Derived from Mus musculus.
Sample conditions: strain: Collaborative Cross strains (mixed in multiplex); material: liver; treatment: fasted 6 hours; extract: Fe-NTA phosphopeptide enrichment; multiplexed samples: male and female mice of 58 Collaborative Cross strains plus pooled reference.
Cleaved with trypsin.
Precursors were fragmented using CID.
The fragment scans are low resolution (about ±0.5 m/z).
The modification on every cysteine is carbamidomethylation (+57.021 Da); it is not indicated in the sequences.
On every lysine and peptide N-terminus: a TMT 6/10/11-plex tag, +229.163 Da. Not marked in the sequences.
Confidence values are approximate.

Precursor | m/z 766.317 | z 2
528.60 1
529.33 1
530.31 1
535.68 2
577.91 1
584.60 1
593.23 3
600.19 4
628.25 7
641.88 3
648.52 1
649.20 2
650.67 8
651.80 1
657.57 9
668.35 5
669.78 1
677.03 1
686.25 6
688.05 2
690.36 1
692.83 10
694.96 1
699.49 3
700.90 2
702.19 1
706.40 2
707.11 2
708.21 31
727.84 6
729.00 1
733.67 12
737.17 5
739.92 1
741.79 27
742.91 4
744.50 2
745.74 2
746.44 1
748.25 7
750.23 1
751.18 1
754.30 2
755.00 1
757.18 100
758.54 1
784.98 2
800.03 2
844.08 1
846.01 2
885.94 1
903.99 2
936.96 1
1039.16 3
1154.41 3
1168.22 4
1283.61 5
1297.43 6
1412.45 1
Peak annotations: a(4) at 600.19; b(4) at 628.25; y(6) at 737.17; precursor-H2O++ at 757.18; y(7) at 903.99; b(7) at 1039.16; b(8) at 1168.22; b(9) at 1297.43
Best candidate: GELVS[+79.9663]DEEEDT
Confidence: 0.99
Other possibilities: nothing close
PTMs: phosphorylation on S5
Formula: C56[13C]4H96N12[15N]O31P
Calculated mass: 1530.6177 Da
Intensity explained: 41%
Cleavages seen: 5 of 10
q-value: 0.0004
Source protein: TBC1 domain family member 2B (Tbc1d2b, Q3U0J8)
Species: Mus musculus